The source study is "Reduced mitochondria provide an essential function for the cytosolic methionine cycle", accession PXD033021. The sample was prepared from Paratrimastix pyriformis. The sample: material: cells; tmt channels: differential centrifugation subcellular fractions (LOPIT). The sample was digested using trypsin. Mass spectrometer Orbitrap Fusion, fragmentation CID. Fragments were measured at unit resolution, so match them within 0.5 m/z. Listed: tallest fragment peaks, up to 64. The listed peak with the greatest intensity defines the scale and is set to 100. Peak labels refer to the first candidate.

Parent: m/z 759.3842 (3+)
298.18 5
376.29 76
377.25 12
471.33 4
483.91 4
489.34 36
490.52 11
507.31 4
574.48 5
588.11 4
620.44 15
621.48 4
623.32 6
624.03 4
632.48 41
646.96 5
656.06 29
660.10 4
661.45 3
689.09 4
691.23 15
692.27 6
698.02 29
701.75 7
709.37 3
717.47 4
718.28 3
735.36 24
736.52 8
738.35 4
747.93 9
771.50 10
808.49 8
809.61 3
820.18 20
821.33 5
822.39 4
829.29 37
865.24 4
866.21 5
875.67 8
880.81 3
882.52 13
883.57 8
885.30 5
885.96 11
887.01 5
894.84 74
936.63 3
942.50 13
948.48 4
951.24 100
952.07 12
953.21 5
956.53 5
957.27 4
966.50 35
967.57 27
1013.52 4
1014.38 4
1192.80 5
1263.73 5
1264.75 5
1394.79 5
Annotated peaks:
y1: 376.29
y2: 489.34
y3: 620.44
y5: 882.52
y6: 1013.52
y6++: 507.31
y9++: 656.06
b4: 661.45
b7: 966.50
b10: 1263.73
b10++: 632.48
b11++: 698.02
b12++: 771.50
b13++: 829.29
b14++: 894.84
b15++: 951.24
y2-H2O: 471.33
y4-H2O: 717.47
b7-H2O: 948.48
b10-H2O++: 623.32
b13-H2O++: 820.18
y4 or y11++: 735.36
y1 13C: 377.25
y2 13C: 490.52
y3 13C: 621.48
y5 13C: 883.57
b7 13C: 967.57
Call: [TMT6plex]-TQDSFGTPEAMFDMLK[TMT6plex]
Certainty: 99%
Calculated mass: 2275.1270 Da | Explained intensity: 75% | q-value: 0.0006 | Species: Paratrimastix pyriformis | Neutral mass: 2275.131 Da | Peptide ends: one end was not made by the enzyme